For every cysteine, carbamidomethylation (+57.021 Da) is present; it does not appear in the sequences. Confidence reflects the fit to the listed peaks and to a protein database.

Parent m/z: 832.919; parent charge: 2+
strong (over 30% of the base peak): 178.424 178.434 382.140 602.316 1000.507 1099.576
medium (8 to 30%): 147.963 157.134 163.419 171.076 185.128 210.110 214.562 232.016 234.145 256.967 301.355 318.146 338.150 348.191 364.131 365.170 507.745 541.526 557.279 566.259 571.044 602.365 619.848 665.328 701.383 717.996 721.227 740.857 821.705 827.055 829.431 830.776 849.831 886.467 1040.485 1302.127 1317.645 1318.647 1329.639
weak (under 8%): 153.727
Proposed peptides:
- ALYW[Dioxidation]VNGQVPDGVSK (prob. 90%)
Explained intensity: 54%
Protein match: Apolipoprotein B-100 (APOB, P04114)
Position in protein: 718-732
Observed mass: 1663.823 Da
Fragment assignments: a_2 = 157.134, b_2 = 185.128, y_2 = 234.145, internal-W[Dioxidation]V = 318.146, b_3 = 348.191, internal-YW[Dioxidation] = 382.140, b_4 = 566.259, y_6 = 602.316, b_5 = 665.328, y_7 = 701.383, y_13²⁺ = 740.857, y_9 = 886.467, y_10 = 1000.507, y_11 = 1099.576, y_12 = 1317.645, y_12 13C = 1318.647

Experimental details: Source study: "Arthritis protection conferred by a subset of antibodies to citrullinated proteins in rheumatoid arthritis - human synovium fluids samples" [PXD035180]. Source organism: Homo sapiens. Recorded for this sample: material: synovial fluid, immunoprecipitated; clinical group: rheumatoid arthritis. Digestion: trypsin. Measured on Orbitrap Fusion Lumos (HCD).